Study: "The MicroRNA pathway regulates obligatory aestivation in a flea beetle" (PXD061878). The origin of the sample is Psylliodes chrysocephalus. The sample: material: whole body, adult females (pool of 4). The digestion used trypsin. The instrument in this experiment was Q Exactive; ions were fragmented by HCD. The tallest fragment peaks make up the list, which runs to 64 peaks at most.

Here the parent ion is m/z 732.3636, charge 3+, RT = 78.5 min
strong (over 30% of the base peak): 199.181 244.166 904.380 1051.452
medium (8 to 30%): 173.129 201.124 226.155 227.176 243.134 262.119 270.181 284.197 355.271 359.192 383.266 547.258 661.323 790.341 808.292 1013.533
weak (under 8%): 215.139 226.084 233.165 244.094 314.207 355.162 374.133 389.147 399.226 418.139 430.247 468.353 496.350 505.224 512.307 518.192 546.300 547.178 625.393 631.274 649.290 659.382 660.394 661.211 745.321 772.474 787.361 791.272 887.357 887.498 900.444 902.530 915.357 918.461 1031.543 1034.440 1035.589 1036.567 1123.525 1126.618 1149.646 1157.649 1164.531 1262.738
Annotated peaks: int(SI-CO) = 173.129, a2+ = 199.181, int(SI) = 201.124, int(IE-CO) = 215.139, int(NE-H2O) = 226.084, y2-H2O+ = 226.155, b2+ = 227.176, int(IE) = 243.134, int(NE) = 244.094, y2+ = 244.166, int(FN) = 262.119, int(IGV) = 270.181, b3+ = 284.197, a4+ = 355.271, y3+ = 359.192, b4+ = 383.266, int(GVIE) = 399.226, int(NGMD) = 418.139, a5+ = 468.353, b5+ = 496.350, y5+ = 547.258, b6+ = 625.393, y7+ = 790.341, y8-NH3+ = 887.357, y8+ = 904.380, b10-H2O+ = 1013.533, b10+ = 1031.543, y9+ = 1051.452, b11-H2O+ = 1126.618, y10+ = 1164.531
Putative peptide: IIGVIEFDGSIFNENGMDPK
Estimated probability: 0.99
Theoretical neutral mass: 2194.0616 Da | Error: +3.3 ppm | Cleavages seen: 12 of 19 | Protein match: glutamate dehydrogenase [NAD(P)(+)] (PSYICH_LOCUS13718, A0A9P0D849) | Protein's organism: Psylliodes chrysocephalus | Observed mass: 2194.069 Da | Residues whose order the peaks leave open: F7-S10, E14-N15, G16-M17, P19-K20